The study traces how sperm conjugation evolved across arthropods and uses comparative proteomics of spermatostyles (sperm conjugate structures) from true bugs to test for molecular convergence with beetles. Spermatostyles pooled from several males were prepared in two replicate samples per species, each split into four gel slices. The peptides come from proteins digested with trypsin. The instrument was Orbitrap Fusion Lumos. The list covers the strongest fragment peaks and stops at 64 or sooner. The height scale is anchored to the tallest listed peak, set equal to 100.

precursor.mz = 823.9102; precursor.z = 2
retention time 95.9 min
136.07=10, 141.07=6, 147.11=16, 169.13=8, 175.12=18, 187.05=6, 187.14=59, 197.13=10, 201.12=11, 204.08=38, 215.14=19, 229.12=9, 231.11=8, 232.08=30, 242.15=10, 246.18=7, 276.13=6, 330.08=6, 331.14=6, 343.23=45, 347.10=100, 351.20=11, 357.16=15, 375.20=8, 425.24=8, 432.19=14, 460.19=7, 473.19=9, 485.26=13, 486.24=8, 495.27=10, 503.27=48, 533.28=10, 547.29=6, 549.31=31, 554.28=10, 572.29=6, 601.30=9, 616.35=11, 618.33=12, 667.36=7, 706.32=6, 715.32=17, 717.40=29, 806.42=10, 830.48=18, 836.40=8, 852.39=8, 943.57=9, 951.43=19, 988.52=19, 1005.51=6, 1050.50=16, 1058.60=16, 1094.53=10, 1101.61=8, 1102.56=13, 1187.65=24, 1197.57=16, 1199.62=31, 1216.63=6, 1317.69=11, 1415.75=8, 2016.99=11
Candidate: C[+57.0215]ADIEDLITIC[+57.0215]PVK (near certain, 99%)
Formula: C70H119N17O24S2
Monoisotopic mass: 1645.8055 Da
Stretches of unproven order: C1-A2
Annotated peaks: 147.11 -> y1, 169.13 -> internal PV-CO, 187.14 -> internal IT-CO, 197.13 -> internal PV, 201.12 -> internal DI-CO, 204.08 -> a2, 215.14 -> internal IT, 229.12 -> internal DI, 232.08 -> b2, 246.18 -> y2, 343.23 -> y3, 347.10 -> b3, 357.16 -> internal C[+57.0215]PV, 432.19 -> a4, 460.19 -> b4, 473.19 -> internal DIED, 485.26 -> y4-H2O, 486.24 -> y4-NH3, 503.27 -> y4, 616.35 -> y5, 717.40 -> y6, 830.48 -> y7, 943.57 -> y8, 1058.60 -> y9, 1187.65 -> y10, 1415.75 -> y12